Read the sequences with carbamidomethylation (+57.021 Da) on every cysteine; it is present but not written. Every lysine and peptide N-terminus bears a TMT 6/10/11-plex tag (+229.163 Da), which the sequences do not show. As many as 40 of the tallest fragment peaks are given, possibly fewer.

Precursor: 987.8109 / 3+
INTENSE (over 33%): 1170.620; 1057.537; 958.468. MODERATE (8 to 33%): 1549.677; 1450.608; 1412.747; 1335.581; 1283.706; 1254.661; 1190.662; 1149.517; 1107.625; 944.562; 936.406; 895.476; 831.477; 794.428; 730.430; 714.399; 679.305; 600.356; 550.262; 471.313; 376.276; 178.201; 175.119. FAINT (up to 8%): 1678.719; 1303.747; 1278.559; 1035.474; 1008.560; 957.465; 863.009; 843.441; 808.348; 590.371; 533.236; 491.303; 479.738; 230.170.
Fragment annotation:
175.119  y1
230.170  cleaved tag
471.313  b3
533.236  y4-NH3
550.262  y4
600.356  b4
679.305  y5
714.399  b5
808.348  y6
843.441  b6
936.406  y7
958.468  b7
1035.474  y8
1057.537  b8
1149.517  y9
1170.620  b9
1278.559  y10
1283.706  b10
1335.581  y11
1412.747  b11
1450.608  y12
1549.677  y13
1678.719  y14
Call: AGLENEDVIIEVN[+0.9840]GENVQEEPYDR - 99%
Elemental formula: C123[13C]4H198N31[15N]O49
Matched intensity: 71%
Cleavages seen: 19 of 23
Protein's organism: Mus musculus
Residues whose order the peaks leave open: A1-L3, P21-D23

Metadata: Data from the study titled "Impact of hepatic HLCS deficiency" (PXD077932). The sample analysed here came from Mus musculus. The sample: run type: fraction series; material: liver; genotype: Hlcs floxed; time: 24 h fasted; tmt mix: eGFP-injected control and iCre-injected Hlcs liver knockout; fraction: 1. Protease for the digest: trypsin. Tandem mass spectra were obtained on Orbitrap Fusion Lumos by means of HCD fragmentation.